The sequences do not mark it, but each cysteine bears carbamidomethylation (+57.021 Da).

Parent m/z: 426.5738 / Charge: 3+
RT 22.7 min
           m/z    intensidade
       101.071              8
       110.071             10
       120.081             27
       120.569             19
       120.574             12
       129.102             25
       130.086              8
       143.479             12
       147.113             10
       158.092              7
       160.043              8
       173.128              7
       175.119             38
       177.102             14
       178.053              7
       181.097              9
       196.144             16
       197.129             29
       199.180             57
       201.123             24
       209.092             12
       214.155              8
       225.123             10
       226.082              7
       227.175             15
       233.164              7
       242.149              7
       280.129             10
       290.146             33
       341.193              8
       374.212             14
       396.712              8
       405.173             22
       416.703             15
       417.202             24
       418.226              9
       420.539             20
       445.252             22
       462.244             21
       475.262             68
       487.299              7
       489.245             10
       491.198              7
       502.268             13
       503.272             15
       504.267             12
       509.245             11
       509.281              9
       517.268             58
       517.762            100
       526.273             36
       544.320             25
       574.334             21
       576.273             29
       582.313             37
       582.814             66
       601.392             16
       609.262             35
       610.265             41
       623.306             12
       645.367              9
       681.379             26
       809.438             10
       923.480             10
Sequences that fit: no peptide assigned
Neutral mass: 1276.700 Da

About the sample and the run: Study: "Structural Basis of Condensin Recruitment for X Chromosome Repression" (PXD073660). The sample was obtained from Caenorhabditis elegans. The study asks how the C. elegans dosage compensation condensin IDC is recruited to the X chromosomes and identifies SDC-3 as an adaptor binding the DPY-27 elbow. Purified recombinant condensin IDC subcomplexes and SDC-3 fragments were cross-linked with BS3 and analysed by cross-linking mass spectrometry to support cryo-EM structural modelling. The sample: treatment: BS3 cross-linking; dose: 0.5 mM BS3; extract: in-gel trypsin digest of cross-linked bands. Protease: trypsin. Acquisition was done on Orbitrap Ascend.